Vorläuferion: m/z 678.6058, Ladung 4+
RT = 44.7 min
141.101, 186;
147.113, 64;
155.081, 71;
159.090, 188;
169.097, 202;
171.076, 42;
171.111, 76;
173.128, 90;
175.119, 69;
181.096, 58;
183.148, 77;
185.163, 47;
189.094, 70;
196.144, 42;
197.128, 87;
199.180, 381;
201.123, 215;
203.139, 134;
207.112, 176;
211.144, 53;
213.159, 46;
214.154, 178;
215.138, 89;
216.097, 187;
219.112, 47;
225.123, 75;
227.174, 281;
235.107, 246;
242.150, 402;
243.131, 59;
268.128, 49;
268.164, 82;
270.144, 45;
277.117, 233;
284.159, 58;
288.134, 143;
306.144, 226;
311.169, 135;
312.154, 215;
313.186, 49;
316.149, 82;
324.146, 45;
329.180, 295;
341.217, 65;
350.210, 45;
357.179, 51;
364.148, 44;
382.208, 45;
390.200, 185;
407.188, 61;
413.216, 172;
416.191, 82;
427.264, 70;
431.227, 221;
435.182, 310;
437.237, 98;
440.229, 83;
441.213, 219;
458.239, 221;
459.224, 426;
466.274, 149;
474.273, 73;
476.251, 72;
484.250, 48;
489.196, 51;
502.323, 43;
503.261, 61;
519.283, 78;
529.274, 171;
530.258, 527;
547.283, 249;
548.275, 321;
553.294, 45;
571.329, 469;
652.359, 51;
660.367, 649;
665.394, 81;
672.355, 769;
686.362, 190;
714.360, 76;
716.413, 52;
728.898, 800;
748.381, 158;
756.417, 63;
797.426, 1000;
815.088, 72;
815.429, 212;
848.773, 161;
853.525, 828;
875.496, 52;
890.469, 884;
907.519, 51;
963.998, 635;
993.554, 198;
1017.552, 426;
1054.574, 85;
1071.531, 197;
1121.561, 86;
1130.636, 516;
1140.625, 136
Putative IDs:
* APTSLTDVFWHISDLSVRPVMPSR (0.99)
PTMs: none | Formula: C122H191N33O35S | Bond coverage: 13 of 23 | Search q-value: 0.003 | Observed mass: 2710.394 Da
Fragment assignments: 175.119 is y1+; 686.362 is y6+; 571.329 is y10++; 672.355 is y12++; 728.898 is y13++; 797.426 is y14++; 890.469 is y15++; 963.998 is y16++; 714.360 is y18+++; 1121.561 is y19++; 169.097 is b2+; 270.144 is b3+; 357.179 is b4+; 553.294 is b6-H2O+; 141.101 is a2+; 242.150 is a3+; 329.180 is a4+; 316.149 is int. TDV; 159.090 is immonium W

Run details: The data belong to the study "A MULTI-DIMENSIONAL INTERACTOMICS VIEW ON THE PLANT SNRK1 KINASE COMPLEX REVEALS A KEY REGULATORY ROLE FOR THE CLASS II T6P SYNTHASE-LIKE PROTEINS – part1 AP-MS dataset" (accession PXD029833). The sample was prepared from Arabidopsis thaliana. The study maps the protein interaction landscape of the plant SnRK1 kinase complex in Arabidopsis. This part holds affinity purification–mass spectrometry runs of GSrhino-tagged SnRK1 subunits and interactors, expressed in cell cultures or seedlings, with some experiments using DSP cross-linking or digitonin. Digested with trypsin.